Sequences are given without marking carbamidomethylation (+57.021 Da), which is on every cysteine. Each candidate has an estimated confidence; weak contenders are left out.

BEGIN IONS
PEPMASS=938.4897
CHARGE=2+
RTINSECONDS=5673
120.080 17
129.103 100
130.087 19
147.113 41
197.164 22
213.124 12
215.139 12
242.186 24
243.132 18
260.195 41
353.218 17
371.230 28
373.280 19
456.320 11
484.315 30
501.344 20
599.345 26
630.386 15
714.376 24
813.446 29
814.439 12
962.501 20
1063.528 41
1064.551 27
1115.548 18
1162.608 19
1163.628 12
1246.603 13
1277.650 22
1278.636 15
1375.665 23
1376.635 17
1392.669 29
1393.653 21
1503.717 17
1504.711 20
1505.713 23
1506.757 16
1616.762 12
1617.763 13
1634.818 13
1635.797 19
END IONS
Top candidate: KLELDDVTSNMEQIIK (99%)
Monoisotopic mass: 1874.9659 Da; Precursor mass error: -0.6 ppm; Matched intensity: 80%; Cleavages seen: 13 of 15; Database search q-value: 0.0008; Measured neutral mass: 1874.965 Da
Labelled peaks:
m/z 129.103: y1-H2O
m/z 1063.528: y9
m/z 260.195: y2
m/z 147.113: y1
m/z 484.315: b4
m/z 813.446: b7
m/z 1392.669: y12
m/z 371.230: b3
m/z 599.345: b5
m/z 242.186: b2
m/z 714.376: b6
m/z 1505.713: b13 iso2
m/z 1375.665: b12
m/z 1277.650: y11
m/z 962.501: y8
m/z 501.344: y4
m/z 1504.711: b13 iso1
m/z 130.087: y1-NH3
m/z 1162.608: y10
m/z 373.280: y3
m/z 243.132: int LE
m/z 1115.548: b10
m/z 1503.717: b13
m/z 353.218: b3-H2O
m/z 630.386: y5
m/z 1246.603: b11
m/z 1617.763: y14-NH3
m/z 1634.818: y14
m/z 215.139: int LE-CO
m/z 1616.762: b14
m/z 456.320: a4

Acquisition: This sample is of Rattus norvegicus origin. Recorded for this sample: material: neonatal cardiomyocyte and sympathetic neuron co-culture cells; treatment: co-culture with sympathetic stellate neurons. Protease used: trypsin. Analysis was carried out on Q Exactive.